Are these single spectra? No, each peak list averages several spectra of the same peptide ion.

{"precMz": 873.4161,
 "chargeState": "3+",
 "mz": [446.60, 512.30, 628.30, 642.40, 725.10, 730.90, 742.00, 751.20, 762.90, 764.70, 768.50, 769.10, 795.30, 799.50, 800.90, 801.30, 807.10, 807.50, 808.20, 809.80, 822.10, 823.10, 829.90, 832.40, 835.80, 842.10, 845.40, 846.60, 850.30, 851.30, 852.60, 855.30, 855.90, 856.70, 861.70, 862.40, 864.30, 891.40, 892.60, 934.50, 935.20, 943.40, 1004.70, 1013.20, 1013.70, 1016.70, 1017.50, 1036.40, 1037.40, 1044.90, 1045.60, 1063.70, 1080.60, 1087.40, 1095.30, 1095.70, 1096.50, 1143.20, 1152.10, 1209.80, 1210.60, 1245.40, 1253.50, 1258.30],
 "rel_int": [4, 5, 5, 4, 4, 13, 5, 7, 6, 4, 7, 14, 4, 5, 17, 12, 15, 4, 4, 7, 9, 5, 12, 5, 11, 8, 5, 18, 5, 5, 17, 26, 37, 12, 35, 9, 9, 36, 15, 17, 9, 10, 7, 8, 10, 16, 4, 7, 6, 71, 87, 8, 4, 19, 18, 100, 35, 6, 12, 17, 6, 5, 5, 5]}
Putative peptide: ISDLTGM(ox)QNC(cam)NLHNLPENYQLK
Certainty: very high
Could also be: none found
Modifications: oxidation on M7 and carbamidomethylation on C10 | Calculated mass: 2617.2265 Da | Share of listed intensity explained: 40% | Protein match: N-terminal acetyltransferase A complex catalytic subunit ard1 (ard1, Q9UTI3) | Protein's organism: Schizosaccharomyces pombe | Stretches of unproven order: C10-N14, P16-K22
Peak labels: {"y18^2+": 1095.70, "y17^2+": 1044.90, "y7": 891.40, "b15-H2O^2+": 855.30, "y20^2+": 1209.80, "y16^2+": 1016.70, "y7 M+1": 892.60, "y18^3+": 730.90, "y19^2+": 1152.10, "y21^3+": 835.80, "y15^2+": 943.40, "b15^2+": 864.30, "y13^2+": 822.10, "b8": 862.40, "y8": 1004.70, "b5-H2O": 512.30, "b8-NH3": 845.40}

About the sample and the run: Species: Schizosaccharomyces pombe. Method used for fragmentation: CID. Fragment masses are of low resolution, good to about 0.5 m/z.